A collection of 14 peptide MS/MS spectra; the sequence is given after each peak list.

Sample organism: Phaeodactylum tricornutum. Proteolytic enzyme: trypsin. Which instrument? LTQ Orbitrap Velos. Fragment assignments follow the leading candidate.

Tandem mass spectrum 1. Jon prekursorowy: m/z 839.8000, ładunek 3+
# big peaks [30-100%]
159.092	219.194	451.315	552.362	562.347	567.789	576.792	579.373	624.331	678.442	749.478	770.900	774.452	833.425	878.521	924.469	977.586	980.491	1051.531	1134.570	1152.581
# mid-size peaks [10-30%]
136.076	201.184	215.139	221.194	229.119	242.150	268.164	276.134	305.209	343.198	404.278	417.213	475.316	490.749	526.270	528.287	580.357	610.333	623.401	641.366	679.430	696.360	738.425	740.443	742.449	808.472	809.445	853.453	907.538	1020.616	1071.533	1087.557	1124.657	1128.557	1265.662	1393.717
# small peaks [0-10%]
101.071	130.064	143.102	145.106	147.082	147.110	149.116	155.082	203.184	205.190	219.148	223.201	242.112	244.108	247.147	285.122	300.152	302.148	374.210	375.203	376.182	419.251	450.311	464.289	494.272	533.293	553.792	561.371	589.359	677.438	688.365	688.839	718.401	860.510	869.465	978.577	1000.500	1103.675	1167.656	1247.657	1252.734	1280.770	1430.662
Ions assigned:
ion	m/z
y(1)	451.315
y(2)	579.373
y(3)	678.442
y(4)	749.478
y(5)	878.521
y(6)	977.586
y(7)	1124.657
b(1)	404.278
b(2)	475.316
b(3)	589.359
b(4)	718.401
b(5)	833.425
b(6)	980.491
b(7)	1051.531
b(8)	1152.581
b(9)	1265.662
b(10)	1393.717
y(2)-NH3	562.347
y(5)-H2O	860.510
b(8)-H2O	1134.570
b(9)-H2O	1247.657
int(TL)	215.139
int(VE)	229.119
int(LQ)	242.150
int(QF)	276.134
int(VEA)	300.152
int(TLQ)	343.198
int(QFV)	375.203
int(FVE)	376.182
Imm-Q	101.071
whole tag	305.209
Proposed peptide: [iTRAQ8plex]-VANEDFATLQFVEAVQK[iTRAQ8plex]
Posterior probability: 99%
Also possible: none

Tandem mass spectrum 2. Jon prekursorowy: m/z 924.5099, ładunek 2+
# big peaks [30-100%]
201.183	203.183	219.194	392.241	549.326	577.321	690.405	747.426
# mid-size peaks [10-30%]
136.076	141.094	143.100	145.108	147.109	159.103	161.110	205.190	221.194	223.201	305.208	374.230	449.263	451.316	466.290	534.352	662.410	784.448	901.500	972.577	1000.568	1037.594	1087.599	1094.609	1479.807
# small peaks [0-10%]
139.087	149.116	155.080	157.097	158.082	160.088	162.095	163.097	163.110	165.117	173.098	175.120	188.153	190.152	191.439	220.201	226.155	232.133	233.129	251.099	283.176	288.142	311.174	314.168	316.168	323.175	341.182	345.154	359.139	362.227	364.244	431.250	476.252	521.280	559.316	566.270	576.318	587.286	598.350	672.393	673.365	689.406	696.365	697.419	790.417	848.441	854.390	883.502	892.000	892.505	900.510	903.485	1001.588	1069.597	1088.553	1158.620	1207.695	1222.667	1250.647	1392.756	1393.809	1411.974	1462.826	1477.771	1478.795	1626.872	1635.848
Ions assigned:
ion	m/z
y(1)	451.316
y(2)	598.350
y(4)	848.441
b(1)	392.241
b(2)	449.263
b(3)	577.321
b(4)	690.405
b(5)	747.426
b(7)	901.500
b(8)	1000.568
b(9)	1087.599
y(2)-CH4SO	534.352
y(3)-CH4SO	697.419
y(4)-CH4SO	784.448
y(7)-CH4SO	1037.594
y(8)-CH4SO	1094.609
y(9)-CH4SO	1207.695
b(2)-H2O	431.250
b(3)-H2O	559.316
b(4)-H2O	672.393
b(9)-H2O	1069.597
a(1)	364.244
a(3)	549.326
a(4)	662.410
a(8)	972.577
parent-CH4SO²⁺	892.505
int(PGVS)	341.182
Imm-Y	136.076
Proposed peptide: [iTRAQ8plex]-SGQLGPGVSYM[Oxidation]K[iTRAQ8plex]
Posterior probability: 99%
Also possible: none

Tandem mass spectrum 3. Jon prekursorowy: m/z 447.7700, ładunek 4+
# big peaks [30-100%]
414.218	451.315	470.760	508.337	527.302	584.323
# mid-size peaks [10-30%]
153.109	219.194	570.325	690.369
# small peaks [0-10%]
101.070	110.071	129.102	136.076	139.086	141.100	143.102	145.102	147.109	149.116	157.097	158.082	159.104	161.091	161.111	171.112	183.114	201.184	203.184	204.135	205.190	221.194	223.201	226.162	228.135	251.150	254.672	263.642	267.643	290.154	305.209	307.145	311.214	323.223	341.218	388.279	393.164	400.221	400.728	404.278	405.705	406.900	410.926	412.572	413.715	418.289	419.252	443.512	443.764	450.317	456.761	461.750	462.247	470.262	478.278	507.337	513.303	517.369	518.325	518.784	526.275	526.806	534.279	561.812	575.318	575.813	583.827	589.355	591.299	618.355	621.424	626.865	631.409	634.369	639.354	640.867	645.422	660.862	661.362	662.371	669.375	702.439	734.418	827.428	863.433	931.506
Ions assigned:
ion	m/z
y(1)	451.315
y(1)²⁺	226.162
y(2)	508.337
y(2)²⁺	254.672
y(3)	621.424
y(3)²⁺	311.214
b(1)	419.252
b(2)	534.279
b(3)	591.299
b(4)	690.369
b(5)	827.428
b(5)²⁺	414.218
b(6)²⁺	470.760
b(7)²⁺	527.302
b(8)²⁺	584.323
b(9)²⁺	640.867
b(10)²⁺	669.375
b(5)-NH3²⁺	405.705
b(6)-H2O²⁺	461.750
b(6)-NH3²⁺	462.247
b(7)-NH3²⁺	518.784
b(8)-H2O²⁺	575.318
b(8)-NH3²⁺	575.813
b(10)-NH3²⁺	660.862
a(4)	662.371
parent-NH3⁴⁺	443.512
int(GV-CO)	129.102
int(GV)	157.097
int(IG)	171.112
int(LN)	228.135
int(HI)	251.150
int(ILN)	341.218
int(HILN)	478.278
Imm-H	110.071
whole tag	305.209
parent-NH3⁴⁺ isotope	443.764
b(10)-NH3²⁺ isotope	661.362
Proposed peptide: [iTRAQ8plex]-NDGVHILNIGK[iTRAQ8plex]
Posterior probability: 99%
Also possible: none

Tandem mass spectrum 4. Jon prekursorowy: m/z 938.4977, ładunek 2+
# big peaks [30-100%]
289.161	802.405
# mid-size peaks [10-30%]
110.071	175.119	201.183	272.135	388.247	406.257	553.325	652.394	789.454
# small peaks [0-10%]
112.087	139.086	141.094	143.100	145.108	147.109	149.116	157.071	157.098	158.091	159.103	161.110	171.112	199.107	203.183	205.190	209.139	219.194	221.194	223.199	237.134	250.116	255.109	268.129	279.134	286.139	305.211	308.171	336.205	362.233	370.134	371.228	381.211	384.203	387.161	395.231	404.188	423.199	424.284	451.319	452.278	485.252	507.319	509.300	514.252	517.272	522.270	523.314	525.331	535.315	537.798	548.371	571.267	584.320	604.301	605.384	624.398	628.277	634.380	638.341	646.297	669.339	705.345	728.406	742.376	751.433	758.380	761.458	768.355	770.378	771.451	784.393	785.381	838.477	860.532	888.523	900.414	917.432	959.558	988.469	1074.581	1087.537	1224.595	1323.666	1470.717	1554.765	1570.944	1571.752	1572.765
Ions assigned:
ion	m/z
y(1)	175.119
y(2)	289.161
y(3)	404.188
y(4)	517.272
y(5)	604.301
y(6)	705.345
y(7)	802.405
y(8)	917.432
y(9)	988.469
y(10)	1087.537
y(11)	1224.595
y(12)	1323.666
y(13)	1470.717
b(1)	406.257
b(2)	553.325
b(3)	652.394
b(4)	789.454
b(5)	888.523
b(6)	959.558
b(7)	1074.581
b(7)²⁺	537.798
y(1)-NH3	158.091
y(2)-NH3	272.135
y(3)-NH3	387.161
y(7)-H2O	784.393
y(7)-NH3	785.381
y(8)-NH3	900.414
b(2)-H2O	535.315
b(3)-H2O	634.380
b(4)-H2O	771.451
a(2)	525.331
a(3)	624.398
a(4)	761.458
a(5)	860.532
int(VA)	171.112
int(PT)	199.107
int(VH-CO)	209.139
int(VH)	237.134
int(VAD)	286.139
int(HVA)	308.171
int(VHV)	336.205
int(FVH)	384.203
int(HVAD)	423.199
int(PTSID)	514.252
Imm-H	110.071
Imm-R-NH3	112.087
whole tag	305.211
Proposed peptide: [iTRAQ8plex]-TFVHVADPTSIDNR
Posterior probability: 99%
Also possible: none

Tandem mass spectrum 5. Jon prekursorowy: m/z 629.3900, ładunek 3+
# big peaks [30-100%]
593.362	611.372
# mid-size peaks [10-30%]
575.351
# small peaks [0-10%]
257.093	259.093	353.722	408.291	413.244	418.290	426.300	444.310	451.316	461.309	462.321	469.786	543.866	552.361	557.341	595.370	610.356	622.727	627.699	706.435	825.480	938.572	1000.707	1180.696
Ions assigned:
ion	m/z
y(1)	451.316
y(4)	706.435
y(4)²⁺	353.722
b(1)	418.290
b(4)	825.480
b(5)	938.572
b(7)	1180.696
Proposed peptide: [iTRAQ8plex]-IFM[Oxidation]LLLEPSAK[iTRAQ8plex]
Posterior probability: 90%
Also possible: none

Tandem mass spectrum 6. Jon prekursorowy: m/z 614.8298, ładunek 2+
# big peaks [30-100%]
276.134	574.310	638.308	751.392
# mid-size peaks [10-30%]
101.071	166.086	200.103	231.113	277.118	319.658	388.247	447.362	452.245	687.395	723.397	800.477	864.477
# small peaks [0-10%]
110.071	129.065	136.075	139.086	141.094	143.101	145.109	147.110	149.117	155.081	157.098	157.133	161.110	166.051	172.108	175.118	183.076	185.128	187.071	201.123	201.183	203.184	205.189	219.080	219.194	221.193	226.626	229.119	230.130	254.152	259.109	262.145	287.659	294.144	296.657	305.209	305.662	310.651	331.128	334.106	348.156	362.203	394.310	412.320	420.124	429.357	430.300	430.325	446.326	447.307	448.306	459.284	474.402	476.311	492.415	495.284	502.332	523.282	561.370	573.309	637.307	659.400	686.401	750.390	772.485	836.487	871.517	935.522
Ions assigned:
ion	m/z
y(1)	166.086
y(2)	294.144
b(1)	452.245
b(2)	523.282
b(3)	638.308
b(4)	751.392
b(5)	864.477
b(6)	935.522
y(2)-H2O	276.134
y(2)-NH3	277.118
y(3)-NH3	348.156
b(2)-CH4SO	459.284
b(3)-CH4SO	574.310
b(4)-CH4SO	687.395
b(5)-CH4SO	800.477
b(6)-CH4SO	871.517
a(2)	495.284
a(4)	723.397
a(5)	836.487
Imm-Q	101.071
whole tag	305.209
Proposed peptide: [iTRAQ8plex]-M[Oxidation]ADILAQF
Posterior probability: 99%
Also possible: none

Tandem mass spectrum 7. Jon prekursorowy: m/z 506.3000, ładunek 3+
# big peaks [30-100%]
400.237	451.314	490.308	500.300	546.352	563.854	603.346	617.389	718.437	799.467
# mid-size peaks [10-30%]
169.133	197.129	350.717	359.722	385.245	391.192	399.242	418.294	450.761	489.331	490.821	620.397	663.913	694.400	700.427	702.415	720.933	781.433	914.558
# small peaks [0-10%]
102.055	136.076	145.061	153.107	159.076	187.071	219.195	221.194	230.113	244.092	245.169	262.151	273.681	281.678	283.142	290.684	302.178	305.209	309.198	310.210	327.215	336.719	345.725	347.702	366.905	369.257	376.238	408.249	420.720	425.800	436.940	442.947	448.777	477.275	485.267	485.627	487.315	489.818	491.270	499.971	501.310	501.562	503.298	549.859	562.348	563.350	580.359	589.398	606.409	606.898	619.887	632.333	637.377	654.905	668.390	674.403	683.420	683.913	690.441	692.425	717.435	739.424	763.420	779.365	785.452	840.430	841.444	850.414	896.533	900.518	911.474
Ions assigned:
ion	m/z
y(2)	262.151
y(3)	391.192
y(5)	603.346
y(5)²⁺	302.178
y(6)	702.415
y(7)	799.467
y(7)²⁺	400.237
y(8)	900.518
y(8)²⁺	450.761
b(1)	418.294
b(2)	489.331
b(3)	546.352
b(4)	617.389
b(5)	718.437
b(7)	914.558
y(9)-H2O²⁺	477.275
b(5)-H2O	700.427
b(7)-H2O	896.533
a(4)	589.398
a(5)	690.441
parent-H2O³⁺	500.300
int(PV-CO)	169.133
int(PV)	197.129
int(GAT)	230.113
int(PVI)	310.210
Imm-E	102.055
Proposed peptide: [iTRAQ8plex]-LAGATPVIVESR
Posterior probability: 90%
Also possible: none

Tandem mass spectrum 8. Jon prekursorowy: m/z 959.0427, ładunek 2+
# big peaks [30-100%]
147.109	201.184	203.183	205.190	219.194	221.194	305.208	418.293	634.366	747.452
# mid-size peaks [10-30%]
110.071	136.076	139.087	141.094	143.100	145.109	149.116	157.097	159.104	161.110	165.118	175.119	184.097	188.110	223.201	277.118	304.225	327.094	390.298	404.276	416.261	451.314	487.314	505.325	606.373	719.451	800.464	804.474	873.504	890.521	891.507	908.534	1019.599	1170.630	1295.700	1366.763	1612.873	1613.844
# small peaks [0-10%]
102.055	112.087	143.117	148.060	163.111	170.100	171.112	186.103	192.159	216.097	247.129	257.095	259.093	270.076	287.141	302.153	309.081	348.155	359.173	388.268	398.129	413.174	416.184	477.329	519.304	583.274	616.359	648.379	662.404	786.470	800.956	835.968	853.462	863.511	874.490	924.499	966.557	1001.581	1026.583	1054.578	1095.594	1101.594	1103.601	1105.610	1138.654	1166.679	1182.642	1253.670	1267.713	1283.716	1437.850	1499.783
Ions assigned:
ion	m/z
y(1)	148.060
y(2)	247.129
y(6)	1026.583
y(8)	1170.630
y(9)	1283.716
y(11)	1499.783
b(1)	418.293
b(2)	505.325
b(3)	634.366
b(4)	747.452
b(5)	804.474
b(6)	891.507
b(7)²⁺	662.404
b(9)²⁺	800.464
b(10)²⁺	835.968
y(7)-H2O	1095.594
b(2)-H2O	487.314
b(3)-H2O	616.359
b(5)-H2O	786.470
b(6)-H2O	873.504
a(1)	390.298
a(2)	477.329
a(3)	606.373
a(6)	863.511
int(FEA)	348.155
Imm-E	102.055
Proposed peptide: [iTRAQ8plex]-LSELGSK[iTRAQ8plex]FEAVE
Posterior probability: 99%
Also possible: none

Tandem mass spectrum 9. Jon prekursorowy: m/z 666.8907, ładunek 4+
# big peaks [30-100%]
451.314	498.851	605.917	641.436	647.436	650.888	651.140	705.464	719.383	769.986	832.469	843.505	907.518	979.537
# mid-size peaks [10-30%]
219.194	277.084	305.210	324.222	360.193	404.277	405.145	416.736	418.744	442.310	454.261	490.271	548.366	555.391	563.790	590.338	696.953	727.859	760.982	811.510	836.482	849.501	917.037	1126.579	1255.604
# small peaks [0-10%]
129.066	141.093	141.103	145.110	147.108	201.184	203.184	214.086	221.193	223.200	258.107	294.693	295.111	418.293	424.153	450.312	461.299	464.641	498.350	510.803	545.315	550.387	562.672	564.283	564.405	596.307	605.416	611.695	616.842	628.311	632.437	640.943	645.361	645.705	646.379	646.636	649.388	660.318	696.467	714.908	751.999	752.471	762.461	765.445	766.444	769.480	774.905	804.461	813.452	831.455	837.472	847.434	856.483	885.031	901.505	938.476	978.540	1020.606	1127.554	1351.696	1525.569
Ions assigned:
ion	m/z
y(1)	451.314
y(2)²⁺	442.310
y(3)²⁺	498.851
y(4)²⁺	555.391
y(5)²⁺	605.917
y(6)²⁺	641.436
y(7)²⁺	705.464
y(8)²⁺	769.986
y(9)²⁺	843.505
y(9)³⁺	562.672
y(10)²⁺	917.037
y(10)³⁺	611.695
y(11)³⁺	649.388
b(1)	404.277
b(2)	461.299
b(3)	590.338
b(4)	719.383
b(5)	832.469
b(6)	979.537
b(7)	1126.579
b(8)	1255.604
y(6)-H2O²⁺	632.437
y(7)-H2O²⁺	696.467
y(7)-NH3²⁺	696.953
y(8)-H2O²⁺	760.982
y(10)-CH4SO²⁺	885.031
parent-CH4SO⁴⁺	650.888
int(EQ)	258.107
int(M[Oxidation]E)	277.084
int(FM[Oxidation])	295.111
int(FM[Oxidation]E)	424.153
whole tag	305.210
parent-CH4SO⁴⁺ isotope	651.140
Proposed peptide: [iTRAQ8plex]-VGEELFM[Oxidation]EQATLLK[iTRAQ8plex]K[iTRAQ8plex]
Posterior probability: 99%
Also possible: none

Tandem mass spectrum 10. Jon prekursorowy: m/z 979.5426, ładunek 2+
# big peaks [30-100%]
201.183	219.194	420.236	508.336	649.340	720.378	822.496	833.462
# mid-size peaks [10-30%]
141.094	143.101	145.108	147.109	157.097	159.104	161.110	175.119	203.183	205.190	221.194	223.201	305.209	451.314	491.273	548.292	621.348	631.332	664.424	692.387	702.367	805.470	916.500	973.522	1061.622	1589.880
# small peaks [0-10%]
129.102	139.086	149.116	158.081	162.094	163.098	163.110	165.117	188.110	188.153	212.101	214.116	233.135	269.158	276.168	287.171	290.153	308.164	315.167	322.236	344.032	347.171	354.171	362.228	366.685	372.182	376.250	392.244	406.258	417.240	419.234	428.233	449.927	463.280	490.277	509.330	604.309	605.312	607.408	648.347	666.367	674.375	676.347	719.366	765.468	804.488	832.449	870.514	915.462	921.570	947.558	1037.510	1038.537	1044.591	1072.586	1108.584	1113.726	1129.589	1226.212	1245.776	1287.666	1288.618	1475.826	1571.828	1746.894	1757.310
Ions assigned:
ion	m/z
y(1)	451.314
y(2)	508.336
y(3)	607.408
y(4)	664.424
y(5)	765.468
y(6)	822.496
y(7)	921.570
b(1)	420.236
b(2)	491.273
b(3)	548.292
b(4)	649.340
b(5)	720.378
b(6)	833.462
b(8)	1037.510
y(6)-H2O	804.488
y(6)-NH3	805.470
y(9)-CH4SO	1061.622
y(9)-NH3	1108.584
b(4)-H2O	631.332
b(5)-H2O	702.367
b(7)-CH4SO	916.500
b(8)-CH4SO	973.522
b(9)-CH4SO	1072.586
b(12)-CH4SO	1287.666
a(1)	392.244
a(2)	463.280
a(4)	621.348
a(5)	692.387
int(GV-CO)	129.102
int(GV)	157.097
int(GVG)	214.116
whole tag	305.209
Proposed peptide: [iTRAQ8plex]-DAGTALM[Oxidation]GVGTGVGK[iTRAQ8plex]
Posterior probability: 99%
Also possible: none

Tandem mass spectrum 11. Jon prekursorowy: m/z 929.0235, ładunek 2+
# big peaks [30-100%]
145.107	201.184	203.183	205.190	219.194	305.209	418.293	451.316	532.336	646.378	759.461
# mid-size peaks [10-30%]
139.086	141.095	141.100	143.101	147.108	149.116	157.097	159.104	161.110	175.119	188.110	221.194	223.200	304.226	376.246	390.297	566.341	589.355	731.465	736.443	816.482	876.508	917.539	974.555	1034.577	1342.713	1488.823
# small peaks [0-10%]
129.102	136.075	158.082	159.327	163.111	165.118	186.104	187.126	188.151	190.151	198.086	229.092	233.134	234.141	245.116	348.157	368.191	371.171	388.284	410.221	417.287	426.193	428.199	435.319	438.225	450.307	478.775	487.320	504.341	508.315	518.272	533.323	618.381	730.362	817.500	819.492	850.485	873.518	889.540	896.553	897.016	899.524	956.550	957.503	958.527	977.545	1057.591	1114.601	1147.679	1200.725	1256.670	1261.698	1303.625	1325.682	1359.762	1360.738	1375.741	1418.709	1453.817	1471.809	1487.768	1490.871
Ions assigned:
ion	m/z
y(1)	451.316
y(2)	566.341
y(4)	736.443
y(11)	1325.682
b(1)	418.293
b(2)	532.336
b(3)	589.355
b(4)	646.378
b(5)	759.461
b(6)	816.482
b(7)	917.539
b(8)	974.555
y(6)-CH4SO	876.508
y(7)-CH4SO	977.545
y(8)-CH4SO	1034.577
y(11)-CH4SO	1261.698
y(12)-CH4SO	1375.741
b(7)-H2O	899.524
b(8)-H2O	956.550
b(9)-CH4SO	1057.591
b(10)-CH4SO	1114.601
b(12)-CH4SO	1342.713
a(1)	390.297
a(2)	504.341
a(4)	618.381
a(5)	731.465
a(7)	889.540
parent-CH4SO²⁺	897.016
int(NGG)	229.092
whole tag	305.209
Proposed peptide: [iTRAQ8plex]-LNGGLGTGM[Oxidation]GLDK[iTRAQ8plex]
Posterior probability: 99%
Also possible: none

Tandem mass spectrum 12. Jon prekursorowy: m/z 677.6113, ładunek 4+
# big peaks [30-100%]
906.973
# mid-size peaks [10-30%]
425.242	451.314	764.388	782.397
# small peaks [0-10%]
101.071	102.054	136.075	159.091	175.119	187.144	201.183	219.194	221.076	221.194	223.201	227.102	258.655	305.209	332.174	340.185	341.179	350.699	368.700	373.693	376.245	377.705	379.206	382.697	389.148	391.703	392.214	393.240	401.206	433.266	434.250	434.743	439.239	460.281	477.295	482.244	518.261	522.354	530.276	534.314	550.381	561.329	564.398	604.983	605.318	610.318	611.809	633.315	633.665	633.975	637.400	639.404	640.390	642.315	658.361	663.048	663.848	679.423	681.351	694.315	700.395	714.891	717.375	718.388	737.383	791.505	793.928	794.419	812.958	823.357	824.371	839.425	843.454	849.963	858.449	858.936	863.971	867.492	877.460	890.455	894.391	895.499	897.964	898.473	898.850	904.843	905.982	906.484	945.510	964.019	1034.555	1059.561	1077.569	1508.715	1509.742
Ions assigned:
ion	m/z
y(1)	175.119
y(3)	379.206
y(6)	694.315
y(7)	823.357
y(8)	894.391
y(9)²⁺	663.848
y(10)²⁺	737.383
y(11)²⁺	793.928
y(12)²⁺	858.449
y(13)²⁺	906.973
y(13)³⁺	604.983
b(1)	376.245
b(2)	477.295
b(3)	534.314
b(4)	681.351
b(5)	782.397
y(13)-H2O²⁺	897.964
y(13)-NH3²⁺	898.473
b(5)-H2O	764.388
b(6)-H2O	877.460
int(PE)	227.102
int(IPE)	340.185
Imm-E	102.054
whole tag	305.209
y(13)³⁺ isotope	605.318
Proposed peptide: [iTRAQ8plex]-ATGM[Oxidation]TIPEIFK[iTRAQ8plex]AEGEEGFR
Posterior probability: 99%
Also possible: none

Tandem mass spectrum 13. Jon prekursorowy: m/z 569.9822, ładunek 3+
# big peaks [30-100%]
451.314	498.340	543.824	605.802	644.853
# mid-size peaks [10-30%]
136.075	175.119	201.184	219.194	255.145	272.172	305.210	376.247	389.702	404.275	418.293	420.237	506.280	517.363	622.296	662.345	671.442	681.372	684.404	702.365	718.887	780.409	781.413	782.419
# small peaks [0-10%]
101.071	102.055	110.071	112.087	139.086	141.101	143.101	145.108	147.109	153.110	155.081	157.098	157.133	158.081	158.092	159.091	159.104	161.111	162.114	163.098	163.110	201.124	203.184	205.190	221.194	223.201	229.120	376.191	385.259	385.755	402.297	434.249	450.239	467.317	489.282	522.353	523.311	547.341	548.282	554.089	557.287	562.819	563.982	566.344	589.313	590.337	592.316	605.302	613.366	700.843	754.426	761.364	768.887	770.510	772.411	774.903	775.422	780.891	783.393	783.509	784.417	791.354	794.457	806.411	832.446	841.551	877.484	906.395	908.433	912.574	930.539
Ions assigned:
ion	m/z
y(1)	175.119
y(2)	272.172
y(3)	385.259
y(4)	498.340
y(5)	613.366
y(6)	684.404
y(8)	930.539
y(9)²⁺	543.824
y(11)²⁺	644.853
b(1)	420.237
b(3)	622.296
b(4)²⁺	389.702
b(8)²⁺	605.802
b(9)²⁺	662.345
b(10)²⁺	718.887
y(1)-NH3	158.092
y(2)-NH3	255.145
b(4)-NH3	761.364
b(5)-NH3	908.433
parent-H2O³⁺	563.982
int(DI-CO)	201.124
int(DI)	229.120
Imm-R-NH3	112.087
whole tag	305.210
Proposed peptide: [iTRAQ8plex]-DSDRFVADILPR
Posterior probability: 99%
Also possible: none

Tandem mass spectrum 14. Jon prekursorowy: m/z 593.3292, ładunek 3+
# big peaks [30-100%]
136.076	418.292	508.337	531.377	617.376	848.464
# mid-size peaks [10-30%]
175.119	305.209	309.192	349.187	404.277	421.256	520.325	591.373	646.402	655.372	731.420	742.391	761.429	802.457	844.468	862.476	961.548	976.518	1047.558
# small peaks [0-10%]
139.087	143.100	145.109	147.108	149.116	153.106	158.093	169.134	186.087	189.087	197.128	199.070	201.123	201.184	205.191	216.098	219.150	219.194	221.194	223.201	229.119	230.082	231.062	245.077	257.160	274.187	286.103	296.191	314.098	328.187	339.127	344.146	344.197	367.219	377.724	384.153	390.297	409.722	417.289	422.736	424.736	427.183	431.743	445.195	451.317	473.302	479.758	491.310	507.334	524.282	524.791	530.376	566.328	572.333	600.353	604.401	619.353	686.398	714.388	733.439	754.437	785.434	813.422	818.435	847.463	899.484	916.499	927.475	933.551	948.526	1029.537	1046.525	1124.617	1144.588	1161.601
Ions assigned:
ion	m/z
y(1)	175.119
y(2)	274.187
y(3)	421.256
y(4)	520.325
y(5)	617.376
y(5)²⁺	309.192
y(6)	731.420
y(7)	802.457
y(8)	916.499
b(1)	418.292
b(2)	531.377
b(3)	646.402
b(4)	761.429
b(5)	862.476
b(6)	976.518
b(7)	1047.558
b(8)	1161.601
y(1)-NH3	158.093
y(2)-NH3	257.160
y(5)-NH3	600.353
y(6)-NH3	714.388
y(7)-NH3	785.434
y(8)-NH3	899.484
b(5)-H2O	844.468
b(7)-H2O	1029.537
b(8)-NH3	1144.588
a(1)	390.297
a(4)	733.439
a(6)	948.526
int(PV-CO)	169.134
int(NA)	186.087
int(PV)	197.128
int(ID-CO)	201.123
int(TN)	216.098
int(ID)	229.119
int(DD)	231.062
int(IDD)	344.146
int(PVF)	344.197
int(IDDT)	445.195
Proposed peptide: [iTRAQ8plex]-IIDDTNANPVFVR
Posterior probability: 99%
Also possible: none